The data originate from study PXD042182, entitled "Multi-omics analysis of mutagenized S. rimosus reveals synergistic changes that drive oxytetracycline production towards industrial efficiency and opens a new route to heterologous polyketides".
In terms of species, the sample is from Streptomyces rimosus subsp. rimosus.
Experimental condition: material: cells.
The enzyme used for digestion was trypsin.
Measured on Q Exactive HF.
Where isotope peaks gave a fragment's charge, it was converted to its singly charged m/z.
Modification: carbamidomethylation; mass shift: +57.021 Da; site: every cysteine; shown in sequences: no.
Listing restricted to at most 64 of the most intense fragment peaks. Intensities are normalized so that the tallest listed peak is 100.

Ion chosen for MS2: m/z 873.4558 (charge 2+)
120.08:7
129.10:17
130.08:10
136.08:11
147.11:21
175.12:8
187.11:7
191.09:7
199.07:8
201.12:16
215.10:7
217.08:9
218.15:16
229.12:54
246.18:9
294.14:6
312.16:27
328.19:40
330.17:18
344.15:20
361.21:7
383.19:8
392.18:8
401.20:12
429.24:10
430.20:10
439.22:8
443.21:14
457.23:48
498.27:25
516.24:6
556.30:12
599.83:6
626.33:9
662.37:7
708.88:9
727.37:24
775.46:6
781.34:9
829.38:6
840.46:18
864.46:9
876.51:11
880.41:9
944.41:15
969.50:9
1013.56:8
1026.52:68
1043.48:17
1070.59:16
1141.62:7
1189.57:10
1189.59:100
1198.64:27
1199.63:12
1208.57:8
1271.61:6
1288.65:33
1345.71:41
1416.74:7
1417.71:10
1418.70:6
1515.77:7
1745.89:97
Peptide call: ESLAFGAGHTLTETLAK
Certainty: 0.99
PTMs: none
Calculated monoisotopic mass: 1744.8996 Da
Error: -1.4 ppm
Explained intensity: 29%
Bond coverage: 12 of 16
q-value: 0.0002
Protein match: 1,2-epoxyphenylacetyl-CoA isomerase (paaG2, A0ABY3Z040)
Protein positions: 218-234
Organism: Streptomyces rimosus
Measured neutral mass: 1744.897 Da
Stretches of unproven order: E1-S2, T12-L15
Fragment ions: 120.08 = immonium F | 129.10 = y1-H2O | 130.08 = y1-NH3 | 147.11 = y1 | 199.07 = b2-H2O | 201.12 = y2-NH3 | 217.08 = b2 | 218.15 = y2 | 312.16 = b3-H2O | 330.17 = b3 | 383.19 = b4-H2O | 401.20 = b4 | 599.83 = y12++ | 662.37 = y6 | 708.88 = y14++ | 775.46 = y7 | 864.46 = precursor-H2O++ | 876.51 = y8 | 1013.56 = y9 | 1070.59 = y10 | 1141.62 = y11 | 1198.64 = y12 | 1345.71 = y13 | 1416.74 = y14